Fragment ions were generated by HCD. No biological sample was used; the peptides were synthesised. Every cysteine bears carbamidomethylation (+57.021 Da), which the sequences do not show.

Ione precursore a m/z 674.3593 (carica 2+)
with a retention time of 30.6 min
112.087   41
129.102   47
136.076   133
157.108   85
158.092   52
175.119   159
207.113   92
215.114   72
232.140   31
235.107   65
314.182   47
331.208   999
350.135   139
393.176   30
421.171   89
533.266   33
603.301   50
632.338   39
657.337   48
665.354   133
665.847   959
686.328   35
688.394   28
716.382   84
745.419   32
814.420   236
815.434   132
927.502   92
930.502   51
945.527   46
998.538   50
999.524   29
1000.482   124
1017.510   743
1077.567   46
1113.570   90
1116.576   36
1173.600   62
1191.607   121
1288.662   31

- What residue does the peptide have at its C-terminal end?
  Arginine, symbol R.

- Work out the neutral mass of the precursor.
  First m/z − 1.00728, then × 2: 1346.704 Da.

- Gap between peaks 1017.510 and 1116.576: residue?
  With a residue mass of 99.068, valine (V) matches the gap of 99.066.

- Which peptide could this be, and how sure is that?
  1. RNFGQIVSDVGR, probability 99%

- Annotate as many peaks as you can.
  175.119 (y1) | 232.140 (y2) | 331.208 (y3) | 533.266 (y5) | 632.338 (y6) | 745.419 (y7) | 930.502 (y9) | 1077.567 (y10) | 1191.607 (y11) | 603.301 (b5) | 716.382 (b6) | 1017.510 (b9) | 1116.576 (b10) | 1173.600 (b11) | 157.108 (y1-H2O) | 158.092 (y1-NH3) | 215.114 (y2-NH3) | 314.182 (y3-NH3) | 1000.482 (b9-NH3) | 665.354 (parent-H2O(2+)) | 665.847 (parent-NH3(2+)) | 112.087 (imm(R-NH3))